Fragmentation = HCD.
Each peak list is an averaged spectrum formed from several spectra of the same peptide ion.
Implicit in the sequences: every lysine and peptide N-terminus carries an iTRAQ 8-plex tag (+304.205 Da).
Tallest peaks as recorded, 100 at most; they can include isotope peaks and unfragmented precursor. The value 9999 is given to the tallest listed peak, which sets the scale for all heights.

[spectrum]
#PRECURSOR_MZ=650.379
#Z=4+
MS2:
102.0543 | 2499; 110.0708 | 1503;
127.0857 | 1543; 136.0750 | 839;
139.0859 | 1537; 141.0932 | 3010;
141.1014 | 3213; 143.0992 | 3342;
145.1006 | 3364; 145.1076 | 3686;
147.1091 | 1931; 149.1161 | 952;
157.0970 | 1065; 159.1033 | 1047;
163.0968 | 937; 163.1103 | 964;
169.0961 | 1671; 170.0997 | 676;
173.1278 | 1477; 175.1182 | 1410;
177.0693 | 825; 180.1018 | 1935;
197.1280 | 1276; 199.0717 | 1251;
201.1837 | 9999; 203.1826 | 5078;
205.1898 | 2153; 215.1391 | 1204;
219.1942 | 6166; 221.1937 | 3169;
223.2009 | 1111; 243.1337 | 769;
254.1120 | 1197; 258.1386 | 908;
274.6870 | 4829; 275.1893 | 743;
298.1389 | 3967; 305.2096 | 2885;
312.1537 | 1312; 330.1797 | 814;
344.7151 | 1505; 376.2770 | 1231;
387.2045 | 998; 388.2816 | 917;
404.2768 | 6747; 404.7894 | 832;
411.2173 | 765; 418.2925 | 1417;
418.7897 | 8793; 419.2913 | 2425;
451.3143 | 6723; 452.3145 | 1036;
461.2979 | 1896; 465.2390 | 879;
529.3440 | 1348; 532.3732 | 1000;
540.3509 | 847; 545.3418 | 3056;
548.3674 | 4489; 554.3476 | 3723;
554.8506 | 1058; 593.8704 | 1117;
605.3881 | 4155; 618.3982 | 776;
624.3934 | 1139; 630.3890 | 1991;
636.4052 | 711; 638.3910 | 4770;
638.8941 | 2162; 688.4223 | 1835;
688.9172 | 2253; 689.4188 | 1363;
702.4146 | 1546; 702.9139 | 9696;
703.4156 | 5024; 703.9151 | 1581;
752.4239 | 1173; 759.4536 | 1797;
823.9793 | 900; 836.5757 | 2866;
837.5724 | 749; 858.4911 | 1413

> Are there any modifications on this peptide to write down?
Yes. Modification(s): oxidation on M13.

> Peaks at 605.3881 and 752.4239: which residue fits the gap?
Peak-to-peak difference 147.0358; matches methionine (M) with oxidation, residue mass 147.0354.

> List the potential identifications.
VKPSSPAELESLM[Oxidation]GPK
ID confidence: confident

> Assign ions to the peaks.
102.0543 → E immonium
274.6870 → y2++
275.1893 → y2++ M+1
298.1389 → int. PAE
305.2096 → cleaved tag
404.2768 → b1
411.2173 → int. PAEL
418.7897 → b2++
419.2913 → b2++ M+1
451.3143 → y1
452.3145 → y1 M+1
545.3418 → b5-H2O++
548.3674 → y2
554.3476 → b5++
554.8506 → b5++ M+1
593.8704 → b6-H2O++
605.3881 → y3
638.3910 → b7++
638.8941 → b7++ M+1
688.4223 → y4-CH4SO
689.4188 → y4-CH4SO M+1
702.9139 → b8++
703.4156 → b8++ M+1
703.9151 → b8++ M+2
752.4239 → y4
759.4536 → b9++
823.9793 → b10++
836.5757 → b2
837.5724 → b2 M+1
858.4911 → b11-H2O++

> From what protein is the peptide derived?
Glycine cleavage system H protein 1, mitochondrial (GDH1, P25855), residues 137 to 152.

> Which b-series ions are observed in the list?
b1, b2, b5, b7, b8, b9 and b10.